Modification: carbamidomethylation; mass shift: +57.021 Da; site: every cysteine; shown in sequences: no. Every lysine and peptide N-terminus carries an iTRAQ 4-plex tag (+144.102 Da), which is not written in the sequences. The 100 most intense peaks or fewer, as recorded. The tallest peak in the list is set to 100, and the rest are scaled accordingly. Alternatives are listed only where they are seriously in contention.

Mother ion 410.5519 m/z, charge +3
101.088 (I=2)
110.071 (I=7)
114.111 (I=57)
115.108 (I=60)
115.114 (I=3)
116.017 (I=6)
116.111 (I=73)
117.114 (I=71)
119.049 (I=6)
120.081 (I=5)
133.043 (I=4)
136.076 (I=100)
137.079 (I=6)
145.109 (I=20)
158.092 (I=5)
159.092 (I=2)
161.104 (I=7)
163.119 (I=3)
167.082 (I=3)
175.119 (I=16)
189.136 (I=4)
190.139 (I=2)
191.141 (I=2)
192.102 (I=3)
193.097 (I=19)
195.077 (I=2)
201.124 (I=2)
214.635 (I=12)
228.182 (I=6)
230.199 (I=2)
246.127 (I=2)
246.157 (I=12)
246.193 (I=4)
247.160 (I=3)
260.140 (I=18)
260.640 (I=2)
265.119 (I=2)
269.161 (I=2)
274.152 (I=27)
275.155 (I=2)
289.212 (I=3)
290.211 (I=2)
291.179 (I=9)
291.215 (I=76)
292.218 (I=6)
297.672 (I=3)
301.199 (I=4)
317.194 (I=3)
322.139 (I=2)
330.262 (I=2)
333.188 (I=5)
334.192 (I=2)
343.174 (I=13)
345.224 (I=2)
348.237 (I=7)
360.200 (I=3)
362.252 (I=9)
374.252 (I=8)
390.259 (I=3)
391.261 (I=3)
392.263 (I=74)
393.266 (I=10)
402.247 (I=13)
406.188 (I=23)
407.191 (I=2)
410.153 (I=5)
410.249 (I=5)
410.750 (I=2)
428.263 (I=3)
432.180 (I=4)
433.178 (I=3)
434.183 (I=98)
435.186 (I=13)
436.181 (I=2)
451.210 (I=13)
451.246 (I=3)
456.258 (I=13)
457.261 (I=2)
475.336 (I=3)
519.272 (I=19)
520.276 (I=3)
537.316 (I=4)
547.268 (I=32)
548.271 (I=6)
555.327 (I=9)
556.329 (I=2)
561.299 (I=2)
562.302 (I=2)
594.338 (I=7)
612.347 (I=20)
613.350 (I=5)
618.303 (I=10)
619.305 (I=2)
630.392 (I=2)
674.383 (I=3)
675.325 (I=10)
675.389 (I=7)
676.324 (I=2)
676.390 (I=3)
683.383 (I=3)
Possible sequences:
- ECIAGYTK (very strong)
Mods: only the fixed ones | Elemental formula: C48[13C]6H88N12[15N]2O16S | Mass error: -2.2 ppm | Bonds covered: 7 of 7 | From protein: Protein disulfide isomerase Creld2 (Creld2, Q9CYA0) | Location: 274-281 | Protein's organism: Mus musculus
Fragment assignments: 114.111 tag reporter, 115.108 tag reporter, 115.114 tag reporter, 116.111 tag reporter, 117.114 tag reporter, 133.043 imm(C(cam)), 136.076 imm(Y), 137.079 imm(Y) iso1, 145.109 tag ion, 246.157 a1, 247.160 a1 iso1, 265.119 internal YT, 269.161 y3-H2O(2+), 274.152 b1, 275.155 b1 iso1, 291.215 y1, 292.218 y1 iso1, 297.672 y4-H2O(2+), 322.139 internal GYT, 333.188 y5-H2O(2+), 374.252 y2-H2O, 392.263 y2, 393.266 y2 iso1, 406.188 a2, 407.191 a2 iso1, 434.183 b2, 435.186 b2 iso1, 519.272 a3, 520.276 a3 iso1, 537.316 y3-H2O, 547.268 b3, 548.271 b3 iso1, 555.327 y3, 556.329 y3 iso1, 594.338 y4-H2O, 612.347 y4, 613.350 y4 iso1, 618.303 b4, 619.305 b4 iso1, 675.325 b5, 676.324 b5 iso1, 683.383 y5

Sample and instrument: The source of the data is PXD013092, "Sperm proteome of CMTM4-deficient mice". This one is from Mus musculus. Recorded for this sample: material: sperm; itraq mix: Cmtm4 knockout and wild type. Digested with trypsin. Acquisition was done on Q Exactive.